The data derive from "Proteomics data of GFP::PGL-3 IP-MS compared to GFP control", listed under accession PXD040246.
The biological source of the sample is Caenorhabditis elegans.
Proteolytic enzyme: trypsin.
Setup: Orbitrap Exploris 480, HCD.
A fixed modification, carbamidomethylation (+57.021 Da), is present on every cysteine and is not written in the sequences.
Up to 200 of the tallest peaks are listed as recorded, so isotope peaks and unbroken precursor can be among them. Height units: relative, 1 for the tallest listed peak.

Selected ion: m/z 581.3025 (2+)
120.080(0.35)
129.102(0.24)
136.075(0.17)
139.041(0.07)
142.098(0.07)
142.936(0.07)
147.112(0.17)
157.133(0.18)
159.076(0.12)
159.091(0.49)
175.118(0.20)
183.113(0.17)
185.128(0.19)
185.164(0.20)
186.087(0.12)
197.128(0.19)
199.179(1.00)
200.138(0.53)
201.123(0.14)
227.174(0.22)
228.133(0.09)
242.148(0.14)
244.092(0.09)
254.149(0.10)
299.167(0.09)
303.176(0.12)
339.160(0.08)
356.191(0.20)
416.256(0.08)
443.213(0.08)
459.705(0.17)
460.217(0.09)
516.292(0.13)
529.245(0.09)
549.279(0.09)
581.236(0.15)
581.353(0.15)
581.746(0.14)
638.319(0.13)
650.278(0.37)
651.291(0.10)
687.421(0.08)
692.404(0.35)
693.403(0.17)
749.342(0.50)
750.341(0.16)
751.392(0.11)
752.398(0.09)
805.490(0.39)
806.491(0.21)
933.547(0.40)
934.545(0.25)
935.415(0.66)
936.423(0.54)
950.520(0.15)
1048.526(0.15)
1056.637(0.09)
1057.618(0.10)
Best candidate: LLWVNEMEK
P(correct): 98%
Mods: none | Theoretical neutral mass: 1160.5900 Da | Intensity explained: 39% | Observed mass: 1160.590 Da
Peak assignments: {"129.10": "y1-H2O", "147.11": "y1", "159.09": "imm W", "199.18": "a2", "227.17": "b2", "459.71": "y7-NH3²⁺", "650.28": "y5", "749.34": "y6", "750.34": "y6 M+1", "935.42": "y7", "936.42": "y7 M+1", "1048.53": "y8"}